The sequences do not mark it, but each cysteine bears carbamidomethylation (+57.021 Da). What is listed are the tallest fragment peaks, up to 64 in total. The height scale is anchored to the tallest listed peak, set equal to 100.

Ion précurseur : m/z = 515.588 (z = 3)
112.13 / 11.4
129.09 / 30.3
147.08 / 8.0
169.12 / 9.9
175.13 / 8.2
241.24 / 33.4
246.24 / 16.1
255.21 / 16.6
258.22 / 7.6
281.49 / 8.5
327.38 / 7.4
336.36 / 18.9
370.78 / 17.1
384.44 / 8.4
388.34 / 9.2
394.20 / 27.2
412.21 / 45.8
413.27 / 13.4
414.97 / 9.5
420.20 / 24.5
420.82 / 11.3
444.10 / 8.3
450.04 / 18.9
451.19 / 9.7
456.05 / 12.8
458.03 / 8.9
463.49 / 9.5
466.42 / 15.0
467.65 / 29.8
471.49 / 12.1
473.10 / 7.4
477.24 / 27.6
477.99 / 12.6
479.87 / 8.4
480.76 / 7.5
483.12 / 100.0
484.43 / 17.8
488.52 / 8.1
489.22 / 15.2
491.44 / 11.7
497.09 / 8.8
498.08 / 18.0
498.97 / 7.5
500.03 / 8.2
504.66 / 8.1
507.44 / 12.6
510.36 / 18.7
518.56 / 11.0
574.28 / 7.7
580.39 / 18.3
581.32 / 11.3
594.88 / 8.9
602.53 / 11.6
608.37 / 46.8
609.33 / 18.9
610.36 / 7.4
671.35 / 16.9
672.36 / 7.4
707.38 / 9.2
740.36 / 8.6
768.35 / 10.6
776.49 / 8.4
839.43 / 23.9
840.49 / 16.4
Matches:
1) KIAVVS[Phospho]PSVDT[Phospho]LR - 50%
2) KIAVVS[Phospho]PS[Phospho]VDTLR - 45%
Precursor neutral mass: 1543.742 Da
Ions assigned under the best match:
y1: 175.13
b7(2+): 388.34
b4-H2O: 394.20
b4: 412.21
b4 M+1: 413.27
precursor-H3PO4(3+): 483.12
b11-H3PO4(2+) or b6-H3PO4: 580.39

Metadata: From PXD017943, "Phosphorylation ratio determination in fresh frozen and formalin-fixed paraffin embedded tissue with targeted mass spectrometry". Species: Homo sapiens. The mass spectrometer was Orbitrap Fusion Lumos. The fragment scans are low resolution (about ±0.5 m/z).